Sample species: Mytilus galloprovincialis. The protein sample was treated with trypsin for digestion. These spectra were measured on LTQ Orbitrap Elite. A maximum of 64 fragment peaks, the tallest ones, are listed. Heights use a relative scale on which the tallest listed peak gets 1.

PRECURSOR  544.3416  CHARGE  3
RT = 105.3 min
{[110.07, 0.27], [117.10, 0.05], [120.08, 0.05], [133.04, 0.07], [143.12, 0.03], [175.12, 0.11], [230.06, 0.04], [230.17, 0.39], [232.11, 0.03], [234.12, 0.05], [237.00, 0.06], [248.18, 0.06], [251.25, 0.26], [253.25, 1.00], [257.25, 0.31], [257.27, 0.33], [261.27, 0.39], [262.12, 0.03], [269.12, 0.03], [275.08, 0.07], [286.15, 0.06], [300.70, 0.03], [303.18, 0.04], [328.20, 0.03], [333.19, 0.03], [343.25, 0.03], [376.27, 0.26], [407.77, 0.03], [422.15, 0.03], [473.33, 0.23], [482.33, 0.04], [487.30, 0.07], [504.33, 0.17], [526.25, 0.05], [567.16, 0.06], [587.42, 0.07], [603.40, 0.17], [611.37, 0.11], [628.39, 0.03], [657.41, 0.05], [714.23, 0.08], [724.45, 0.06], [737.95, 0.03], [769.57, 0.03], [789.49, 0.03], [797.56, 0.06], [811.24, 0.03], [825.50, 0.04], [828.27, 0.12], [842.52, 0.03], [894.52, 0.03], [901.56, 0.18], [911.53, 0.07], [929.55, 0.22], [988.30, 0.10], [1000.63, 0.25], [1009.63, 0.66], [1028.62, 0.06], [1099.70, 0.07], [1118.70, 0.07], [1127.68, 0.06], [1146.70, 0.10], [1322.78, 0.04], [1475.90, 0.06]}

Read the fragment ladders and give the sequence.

Precursor m/z 544.3416 at 3+ works out to 1630.003 Da neutral mass.

y ladder from the C-terminus, baseline water + proton = 19.018:
y1 376.27: +357.25 = K(+229.16)
y2 504.33: +128.06 = Q
y3 603.40: +99.07 = V
y? 789.49: +186.09 = a gap that could be W, or S + V
The gap from the last y ion to the whole peptide (MH+) is 841.52, which corresponds to residues left unassigned

b series, N-terminal end first, starting from the mass of a proton (1.007):
b1 343.25: +342.24 = L/I with the terminal +229.16
b3 628.39: +285.14 = a gap that could be E + R, or V + W
b5 842.52: +214.13 = a gap that could be L/I + T
b6 929.55: +87.03 = S
b7 1028.62: +99.07 = V
b8 1127.68: +99.06 = V
Delta mass, final b ion to full peptide (MH+ minus water): 485.32 = a gap that could be K(+229.16) + Q

That gives [+229.1629]-L{285.14}{214.13}SVVQK[+229.1629]; these steps do not settle the rest. Any L could be I.

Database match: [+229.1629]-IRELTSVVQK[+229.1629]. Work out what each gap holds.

- RE: calculated 285.144, observed 285.14
- LT: calculated 214.132, observed 214.13
The peptide's calculated mass is 1630.018 Da.

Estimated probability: 0.99
Fragment ions: 376.27 is y1; 504.33 is y2; 603.40 is y3; 789.49 is y5; 343.25 is b1; 628.39 is b3; 842.52 is b5; 929.55 is b6; 1028.62 is b7; 1127.68 is b8; 487.30 is y2-NH3; 482.33 is b2-NH3; 611.37 is b3-NH3; 724.45 is b4-NH3; 825.50 is b5-NH3; 911.53 is b6-H2O; 901.56 is a6; 1000.63 is a7; 1099.70 is a8; 230.17 is intact tag